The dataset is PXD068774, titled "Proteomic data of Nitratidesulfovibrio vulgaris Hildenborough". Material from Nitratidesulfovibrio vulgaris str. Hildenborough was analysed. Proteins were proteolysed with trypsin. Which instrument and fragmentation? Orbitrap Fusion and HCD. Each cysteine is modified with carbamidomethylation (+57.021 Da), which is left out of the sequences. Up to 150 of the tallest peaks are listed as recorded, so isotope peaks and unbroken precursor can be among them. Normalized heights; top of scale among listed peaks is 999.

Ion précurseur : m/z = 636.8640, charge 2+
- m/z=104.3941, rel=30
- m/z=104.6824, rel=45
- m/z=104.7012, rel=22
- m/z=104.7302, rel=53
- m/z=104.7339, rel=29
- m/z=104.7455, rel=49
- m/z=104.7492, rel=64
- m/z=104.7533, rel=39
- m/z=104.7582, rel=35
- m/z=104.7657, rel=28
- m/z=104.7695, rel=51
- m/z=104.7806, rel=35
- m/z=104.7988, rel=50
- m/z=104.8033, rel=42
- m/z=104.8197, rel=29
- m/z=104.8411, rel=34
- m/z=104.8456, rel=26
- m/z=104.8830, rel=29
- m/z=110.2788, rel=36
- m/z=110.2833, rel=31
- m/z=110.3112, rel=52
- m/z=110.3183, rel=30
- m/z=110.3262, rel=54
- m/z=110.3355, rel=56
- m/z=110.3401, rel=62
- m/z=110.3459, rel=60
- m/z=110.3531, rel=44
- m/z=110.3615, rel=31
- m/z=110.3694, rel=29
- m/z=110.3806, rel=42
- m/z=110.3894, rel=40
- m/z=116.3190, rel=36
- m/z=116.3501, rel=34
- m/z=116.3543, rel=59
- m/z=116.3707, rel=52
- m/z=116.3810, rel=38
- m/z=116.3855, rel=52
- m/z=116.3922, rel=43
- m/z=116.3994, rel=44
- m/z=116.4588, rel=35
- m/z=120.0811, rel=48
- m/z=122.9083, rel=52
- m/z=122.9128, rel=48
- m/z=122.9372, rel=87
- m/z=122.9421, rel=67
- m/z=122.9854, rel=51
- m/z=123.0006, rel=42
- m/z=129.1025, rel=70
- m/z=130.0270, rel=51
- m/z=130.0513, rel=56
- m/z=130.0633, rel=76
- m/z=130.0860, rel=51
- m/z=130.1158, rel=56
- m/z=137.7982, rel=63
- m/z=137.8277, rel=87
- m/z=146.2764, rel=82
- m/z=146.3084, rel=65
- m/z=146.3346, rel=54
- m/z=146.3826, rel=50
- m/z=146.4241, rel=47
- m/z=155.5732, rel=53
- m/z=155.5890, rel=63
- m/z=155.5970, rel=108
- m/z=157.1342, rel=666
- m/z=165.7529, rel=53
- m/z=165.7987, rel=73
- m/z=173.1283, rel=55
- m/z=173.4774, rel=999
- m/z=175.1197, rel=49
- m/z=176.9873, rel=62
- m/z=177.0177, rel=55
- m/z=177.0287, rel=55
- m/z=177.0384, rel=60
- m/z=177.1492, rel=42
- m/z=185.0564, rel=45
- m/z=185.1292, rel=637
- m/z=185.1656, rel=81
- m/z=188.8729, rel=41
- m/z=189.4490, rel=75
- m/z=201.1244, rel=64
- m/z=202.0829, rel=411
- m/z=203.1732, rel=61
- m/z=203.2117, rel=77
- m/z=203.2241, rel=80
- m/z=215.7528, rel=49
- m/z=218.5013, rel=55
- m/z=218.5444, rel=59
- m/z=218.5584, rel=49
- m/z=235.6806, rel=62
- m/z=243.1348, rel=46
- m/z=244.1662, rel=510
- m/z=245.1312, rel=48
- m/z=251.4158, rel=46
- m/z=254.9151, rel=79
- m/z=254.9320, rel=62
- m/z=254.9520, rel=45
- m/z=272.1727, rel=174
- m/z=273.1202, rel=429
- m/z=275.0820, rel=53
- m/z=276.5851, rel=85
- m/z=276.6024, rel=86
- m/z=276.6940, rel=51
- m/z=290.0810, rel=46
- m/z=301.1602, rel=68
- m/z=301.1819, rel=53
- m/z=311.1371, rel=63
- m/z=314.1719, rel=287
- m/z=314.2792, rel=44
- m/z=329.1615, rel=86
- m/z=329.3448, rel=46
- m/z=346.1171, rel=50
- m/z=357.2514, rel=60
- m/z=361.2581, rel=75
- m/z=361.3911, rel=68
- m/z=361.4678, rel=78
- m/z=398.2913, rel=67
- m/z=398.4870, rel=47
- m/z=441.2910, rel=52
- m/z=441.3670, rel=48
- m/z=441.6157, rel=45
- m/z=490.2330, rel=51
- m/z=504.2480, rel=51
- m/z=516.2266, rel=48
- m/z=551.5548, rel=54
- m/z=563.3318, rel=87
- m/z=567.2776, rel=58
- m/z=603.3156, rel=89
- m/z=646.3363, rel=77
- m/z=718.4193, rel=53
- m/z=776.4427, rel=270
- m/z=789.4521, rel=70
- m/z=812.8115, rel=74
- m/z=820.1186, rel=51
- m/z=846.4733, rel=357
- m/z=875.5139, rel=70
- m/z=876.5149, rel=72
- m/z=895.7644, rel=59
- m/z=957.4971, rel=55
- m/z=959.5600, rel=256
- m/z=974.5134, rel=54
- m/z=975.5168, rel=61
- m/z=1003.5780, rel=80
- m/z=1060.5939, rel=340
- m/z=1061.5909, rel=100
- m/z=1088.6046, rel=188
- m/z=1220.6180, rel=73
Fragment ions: 244.1662 y2 +PK, 357.2514 y3 +I, 718.4193 y6 +VDF, 789.4521 y7 +A, 846.4733 y8 +G, 959.5600 y9 +L, 1088.6046 y10 +E, 185.1292 b2 +AL, 314.1719 b3 +E, 129.1025 y1-H2O, 130.0860 y1-NH3, 157.1342 a2, 120.0811 F immonium
Top hit: ALELGAVDFIPK, confident
Calculated mass: 1271.7125 Da | Explained intensity: 25% | Cleavages seen: 7 of 11 | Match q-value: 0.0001 | Organism: Nitratidesulfovibrio vulgaris | Precursor neutral mass: 1271.713 Da
Probable co-eluting peptide: SNAMLVACGGAVNVYKPR, 3+, precursor 636.33. Ions: 175.1197 y1, 202.0829 b2, 272.1727 y2, 273.1202 b3, 563.3318 y4, 776.4427 y6, 875.5139 y7, 1003.5780 y9, 1060.5939 y10, 1220.6180 y11